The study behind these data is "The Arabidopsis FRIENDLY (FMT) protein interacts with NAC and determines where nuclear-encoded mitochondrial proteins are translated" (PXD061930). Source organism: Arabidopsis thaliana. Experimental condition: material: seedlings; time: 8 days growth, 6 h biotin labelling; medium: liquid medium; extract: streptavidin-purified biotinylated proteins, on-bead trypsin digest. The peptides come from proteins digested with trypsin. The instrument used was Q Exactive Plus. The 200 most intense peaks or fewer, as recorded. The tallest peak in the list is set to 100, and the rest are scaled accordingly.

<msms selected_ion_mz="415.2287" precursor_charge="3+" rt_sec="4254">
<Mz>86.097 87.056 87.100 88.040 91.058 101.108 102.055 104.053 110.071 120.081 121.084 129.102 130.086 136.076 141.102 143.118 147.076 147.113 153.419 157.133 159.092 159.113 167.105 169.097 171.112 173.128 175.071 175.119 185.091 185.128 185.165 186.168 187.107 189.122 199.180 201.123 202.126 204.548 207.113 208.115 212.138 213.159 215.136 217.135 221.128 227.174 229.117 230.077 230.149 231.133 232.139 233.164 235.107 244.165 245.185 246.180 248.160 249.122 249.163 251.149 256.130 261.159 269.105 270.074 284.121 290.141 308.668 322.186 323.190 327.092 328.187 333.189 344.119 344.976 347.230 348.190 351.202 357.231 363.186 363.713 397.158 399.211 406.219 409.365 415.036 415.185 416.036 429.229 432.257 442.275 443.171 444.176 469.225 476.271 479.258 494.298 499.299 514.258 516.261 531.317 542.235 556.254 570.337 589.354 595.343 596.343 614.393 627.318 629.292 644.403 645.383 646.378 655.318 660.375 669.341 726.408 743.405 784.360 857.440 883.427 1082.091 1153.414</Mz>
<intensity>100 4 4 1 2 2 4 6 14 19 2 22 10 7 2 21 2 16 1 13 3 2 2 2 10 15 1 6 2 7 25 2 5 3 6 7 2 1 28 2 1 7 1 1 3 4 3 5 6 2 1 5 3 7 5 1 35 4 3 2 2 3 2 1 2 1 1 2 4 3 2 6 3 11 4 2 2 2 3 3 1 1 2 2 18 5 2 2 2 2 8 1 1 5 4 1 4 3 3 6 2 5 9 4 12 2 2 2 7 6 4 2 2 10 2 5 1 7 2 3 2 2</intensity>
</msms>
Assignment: IVSSMHILDTK
Estimated probability: 99%
Chemical formula: C54H94N14O17S
Calculated mass: 1242.6642 Da
Precursor mass error: +0.0 ppm
Cleavages seen: 8 of 10
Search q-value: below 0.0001
Order not shown by the fragments: I1-V2
Fragment ions: imm(L/I) 86.097, imm(L/I) M+1 87.100, imm(D) 88.040, imm(K) 101.108, imm(M) 104.053, imm(H) 110.071, y1-18 129.102, y1-17 130.086, y1 147.113, a2 185.165, a2 M+1 186.168, b2 213.159, y2-18 230.149, y2-17 231.133, y2 248.160, y2 M+1 249.163, y3 363.186, y6^2 363.713, y7^2 429.229, int SSMH 443.171, int SSMH M+1 444.176, int SMHI 469.225, y4 476.271, int HILD 479.258, y9^2 516.261, y5 589.354, b6 655.318, y6 726.408